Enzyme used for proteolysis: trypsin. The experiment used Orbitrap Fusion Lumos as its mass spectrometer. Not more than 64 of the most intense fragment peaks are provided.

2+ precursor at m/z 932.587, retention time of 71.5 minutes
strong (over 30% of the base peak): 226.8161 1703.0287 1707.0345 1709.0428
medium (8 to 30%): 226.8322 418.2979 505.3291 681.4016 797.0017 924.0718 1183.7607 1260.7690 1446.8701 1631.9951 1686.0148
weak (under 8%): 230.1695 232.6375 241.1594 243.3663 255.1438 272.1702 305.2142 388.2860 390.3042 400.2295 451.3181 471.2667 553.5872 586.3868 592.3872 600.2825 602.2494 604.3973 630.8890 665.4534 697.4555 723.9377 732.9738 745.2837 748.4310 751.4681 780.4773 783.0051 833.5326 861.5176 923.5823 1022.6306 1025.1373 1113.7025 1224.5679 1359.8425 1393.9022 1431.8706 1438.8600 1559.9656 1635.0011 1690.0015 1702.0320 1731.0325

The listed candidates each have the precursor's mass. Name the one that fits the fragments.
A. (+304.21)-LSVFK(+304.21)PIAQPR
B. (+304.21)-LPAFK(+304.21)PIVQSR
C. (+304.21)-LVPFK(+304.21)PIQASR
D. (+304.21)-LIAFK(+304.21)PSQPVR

Answer: A

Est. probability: 0.99
Peaks accounted for: y2-17 at 255.14, y2 at 272.17, whole tag at 305.21, a1 at 390.30, y3 at 400.23, b1 at 418.30, y4 at 471.27, b2 at 505.33, b3-18 at 586.39, b5^2 at 592.39, b3 at 604.40, y8^2 at 630.89, y6 at 681.40, b7^2 at 697.46, y10^2 at 723.94, b8^2 at 732.97, b4 at 751.47, b9^2 at 797.00, p-18^2 at 923.58, p-17^2 at 924.07, y7 at 1113.70, b5 at 1183.76, y8 at 1260.77, y9 at 1359.84, b7 at 1393.90, y10 at 1446.87